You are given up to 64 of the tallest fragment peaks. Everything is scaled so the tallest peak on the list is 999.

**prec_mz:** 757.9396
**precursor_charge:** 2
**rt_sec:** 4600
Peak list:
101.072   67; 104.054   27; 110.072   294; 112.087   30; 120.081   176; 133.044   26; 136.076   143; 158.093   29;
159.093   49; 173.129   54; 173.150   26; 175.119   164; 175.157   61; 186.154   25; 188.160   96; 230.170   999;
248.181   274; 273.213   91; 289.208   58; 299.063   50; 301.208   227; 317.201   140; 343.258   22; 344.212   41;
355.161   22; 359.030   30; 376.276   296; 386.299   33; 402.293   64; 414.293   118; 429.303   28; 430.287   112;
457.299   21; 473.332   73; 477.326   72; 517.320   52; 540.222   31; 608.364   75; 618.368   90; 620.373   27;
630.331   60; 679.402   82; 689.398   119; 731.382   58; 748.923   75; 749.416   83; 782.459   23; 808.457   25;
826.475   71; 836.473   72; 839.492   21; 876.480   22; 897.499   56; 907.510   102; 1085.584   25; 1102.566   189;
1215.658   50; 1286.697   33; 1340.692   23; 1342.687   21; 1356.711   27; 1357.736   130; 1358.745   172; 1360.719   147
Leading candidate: (tmt)-SISTAFAMTK(tmt)
How sure: 99%
Runners-up: n/a
Mods: a TMT 6/10/11-plex tag on the N-terminus and a TMT 6/10/11-plex tag on K10 | Precursor error: +4.4 ppm | Share of listed intensity explained: 47% | Backbone bonds with an ion: 9 of 9 | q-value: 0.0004 | Cleavage: one end was not made by the enzyme
Marked peaks:
* 230.17 = cleaved tag
* 376.28 = y1
* 120.08 = imm(F)
* 317.20 = b1
* 689.40 = b5
* 430.29 = b2
* 907.51 = b7
* 618.37 = b4
* 749.42 = prec-17^2+
* 679.40 = y4
* 608.36 = y3
* 477.33 = y2
* 836.47 = b6
* 826.48 = y5
* 402.29 = a2
* 289.21 = a1
* 897.50 = y6
* 517.32 = b3
* 104.05 = imm(M)
* 1085.58 = y8
* 808.46 = y5-18

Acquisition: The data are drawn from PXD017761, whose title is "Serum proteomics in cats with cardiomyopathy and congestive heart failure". Sample species: Felis catus. The study looks for serum protein biomarkers of feline primary cardiomyopathy with congestive heart failure. Serum from cats with cardiomyopathy and congestive heart failure, cats with asymptomatic cardiomyopathy and healthy cats was compared by TMT-based quantitative proteomics. Each run is a TMT sixplex pool of five samples plus a pooled internal standard. Experimental condition: material: serum. The proteins had been digested by trypsin. Instrument used: Q Exactive.